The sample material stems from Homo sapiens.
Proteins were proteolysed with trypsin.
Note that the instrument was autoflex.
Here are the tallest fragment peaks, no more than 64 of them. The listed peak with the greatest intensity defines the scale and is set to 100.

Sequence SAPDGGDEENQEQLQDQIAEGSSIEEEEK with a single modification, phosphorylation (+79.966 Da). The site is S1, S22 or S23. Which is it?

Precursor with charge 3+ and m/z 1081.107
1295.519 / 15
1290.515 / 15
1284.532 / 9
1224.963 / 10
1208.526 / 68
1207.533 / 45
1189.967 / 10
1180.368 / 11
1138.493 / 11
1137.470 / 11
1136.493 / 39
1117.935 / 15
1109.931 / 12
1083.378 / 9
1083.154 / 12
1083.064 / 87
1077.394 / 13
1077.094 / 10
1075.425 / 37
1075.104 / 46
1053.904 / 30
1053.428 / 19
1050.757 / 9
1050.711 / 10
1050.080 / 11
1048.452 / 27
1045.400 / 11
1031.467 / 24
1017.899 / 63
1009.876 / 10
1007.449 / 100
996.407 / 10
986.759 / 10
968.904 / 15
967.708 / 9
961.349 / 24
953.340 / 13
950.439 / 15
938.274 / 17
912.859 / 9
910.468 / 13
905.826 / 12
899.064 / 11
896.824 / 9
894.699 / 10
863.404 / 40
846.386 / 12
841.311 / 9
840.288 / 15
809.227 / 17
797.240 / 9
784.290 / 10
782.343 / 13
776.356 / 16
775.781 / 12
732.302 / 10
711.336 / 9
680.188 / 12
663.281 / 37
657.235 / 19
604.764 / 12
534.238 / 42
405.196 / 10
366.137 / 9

The location is S1: S[+79.9663]APDGGDEENQEQLQDQIAEGSSIEEEEK. y9 at 1007.449, y10 at 1136.493 and y11 at 1207.533 can be matched with the modification on S1, but not with it on S22. y7 at 863.404, y9 at 1007.449 and y11 at 1207.533: consistent with S1, not with S23.

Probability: 99%
Labelled peaks: 405.196 (y3); 534.238 (y4); 663.281 (y5); 680.188 (b7); 776.356 (y6); 782.343 (y14++); 809.227 (b8); 840.288 (b9-H3PO4); 846.386 (y15++); 863.404 (y7); 938.274 (b9); 950.439 (y8); 1007.449 (y9); 1031.467 (y18++); 1048.452 (prec-H3PO4+++); 1075.104 (prec-H2O+++); 1075.425 (prec-NH3+++); 1136.493 (y10); 1180.368 (b11); 1207.533 (y11); 1208.526 (y21-NH3++)